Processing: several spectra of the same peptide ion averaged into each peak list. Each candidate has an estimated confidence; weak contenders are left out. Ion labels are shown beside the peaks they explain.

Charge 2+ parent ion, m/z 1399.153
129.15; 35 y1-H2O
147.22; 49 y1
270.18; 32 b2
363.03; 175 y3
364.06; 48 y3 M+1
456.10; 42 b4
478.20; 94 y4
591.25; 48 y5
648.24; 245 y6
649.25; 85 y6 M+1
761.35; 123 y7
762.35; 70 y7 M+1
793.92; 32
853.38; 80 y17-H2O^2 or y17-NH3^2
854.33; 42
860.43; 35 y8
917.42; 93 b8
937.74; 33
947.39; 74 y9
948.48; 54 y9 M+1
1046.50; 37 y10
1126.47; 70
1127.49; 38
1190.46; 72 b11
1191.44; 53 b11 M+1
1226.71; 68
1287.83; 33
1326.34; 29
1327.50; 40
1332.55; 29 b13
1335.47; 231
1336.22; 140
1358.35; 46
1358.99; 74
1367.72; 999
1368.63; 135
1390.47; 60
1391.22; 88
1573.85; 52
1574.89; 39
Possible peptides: {"LRGEAM[Oxidation]QDASDAANSAM[Oxidation]VSVIGLDSEK": "almost certain, 99%"}
PTMs: oxidation on M6 and oxidation on M17
Stretches of unproven order: L1-R2, G3-E4, A5-D8, A9-D11, N14-M17, S25-E26

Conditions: Taxonomy: Zea mays. Dissociation method: HCD. Expect fragment mass errors of up to 0.5 m/z.